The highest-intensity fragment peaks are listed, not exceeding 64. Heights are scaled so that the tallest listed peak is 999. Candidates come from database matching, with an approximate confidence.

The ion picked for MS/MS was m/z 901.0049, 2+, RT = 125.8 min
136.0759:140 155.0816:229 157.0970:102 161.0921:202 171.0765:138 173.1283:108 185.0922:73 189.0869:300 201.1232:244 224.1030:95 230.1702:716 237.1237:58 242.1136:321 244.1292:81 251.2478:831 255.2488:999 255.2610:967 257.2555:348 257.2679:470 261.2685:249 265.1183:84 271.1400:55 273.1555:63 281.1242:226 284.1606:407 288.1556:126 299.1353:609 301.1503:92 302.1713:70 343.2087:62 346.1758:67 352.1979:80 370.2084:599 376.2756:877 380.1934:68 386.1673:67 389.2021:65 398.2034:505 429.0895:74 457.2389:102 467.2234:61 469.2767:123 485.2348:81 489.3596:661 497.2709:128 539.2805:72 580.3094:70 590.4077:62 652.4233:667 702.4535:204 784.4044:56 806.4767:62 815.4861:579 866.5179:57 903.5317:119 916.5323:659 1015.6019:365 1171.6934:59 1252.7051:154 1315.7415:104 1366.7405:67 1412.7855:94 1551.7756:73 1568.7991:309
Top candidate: TSLSPGSGVVTYYLK[+229.1629] - almost certain, 99%
PTMs: a TMT 6/10/11-plex tag on K15
Formula: C80[13C]4H134N17[15N]O25
Calculated monoisotopic mass: 1799.9872 Da
Intensity explained: 51%
Protein: aconitate hydratase (A0A3Q2DEW0)
Residues: 473-487
Taxon: Cyprinodon variegatus
Neutral mass: 1799.995 Da
Assigned peaks: y1 = 376.2756, y2 = 489.3596, y3 = 652.4233, y4 = 815.4861, y5 = 916.5323, y6 = 1015.6019, y8 = 1171.6934, y10 = 1315.7415, y11 = 1412.7855, b2 = 189.0869, b3 = 302.1713, b4 = 389.2021, b2-H2O = 171.0765, b3-H2O = 284.1606, a2 = 161.0921, int SPG-H2O = 224.1030, int SPG = 242.1136, int SGV = 244.1292, int SLS = 288.1556, int PGSG = 299.1353, int GSGV = 301.1503, int PGSGV = 398.2034, int PGSGVV = 497.2709, immonium Y = 136.0759, intact tag = 230.1702

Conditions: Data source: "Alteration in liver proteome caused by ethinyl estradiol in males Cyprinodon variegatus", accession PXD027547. Organism: Cyprinodon variegatus. Recorded for this sample: run type: fraction series; material: liver; sex: male; TMT mix: 5 ethinyl estradiol 100 ng/L pools and 5 solvent control (DMSO) pools; time: 7 days exposure. Proteolytic enzyme: trypsin. Instrument for these spectra: LTQ Orbitrap Elite.